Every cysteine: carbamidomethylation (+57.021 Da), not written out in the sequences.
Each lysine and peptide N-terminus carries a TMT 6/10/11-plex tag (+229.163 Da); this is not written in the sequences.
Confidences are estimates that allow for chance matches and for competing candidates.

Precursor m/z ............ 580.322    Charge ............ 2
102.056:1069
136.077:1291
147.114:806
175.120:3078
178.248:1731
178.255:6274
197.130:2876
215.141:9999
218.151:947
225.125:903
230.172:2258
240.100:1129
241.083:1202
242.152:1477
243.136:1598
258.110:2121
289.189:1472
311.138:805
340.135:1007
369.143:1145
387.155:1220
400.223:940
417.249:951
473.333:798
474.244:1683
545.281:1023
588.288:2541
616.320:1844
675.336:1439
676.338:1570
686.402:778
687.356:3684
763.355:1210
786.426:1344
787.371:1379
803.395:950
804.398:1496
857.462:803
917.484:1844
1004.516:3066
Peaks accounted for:
175.120	y1
686.402	y6
474.244	b2
588.288	b3
687.356	b4
786.426	b5
857.462	b6
102.056	immonium E
230.172	whole tag
Best match: EDNVVAQR
Chance of being right: 99%
Chemical formula: C45[13C]4H83N14[15N]O17; Theoretical neutral mass: 1158.6196 Da; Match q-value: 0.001; Protein: L-lactate permease (Dhaf_3408, B8FPJ4); Location: 284-291

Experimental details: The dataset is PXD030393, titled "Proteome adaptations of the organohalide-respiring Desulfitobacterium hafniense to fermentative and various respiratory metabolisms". The origin of the sample is Desulfitobacterium hafniense DCB-2. Sample details: strain: DCB-2; material: cells; extract: OFF-Gel peptide fraction; fraction: 01. Protease for the digest: trypsin. Setup: Orbitrap Fusion Lumos, HCD.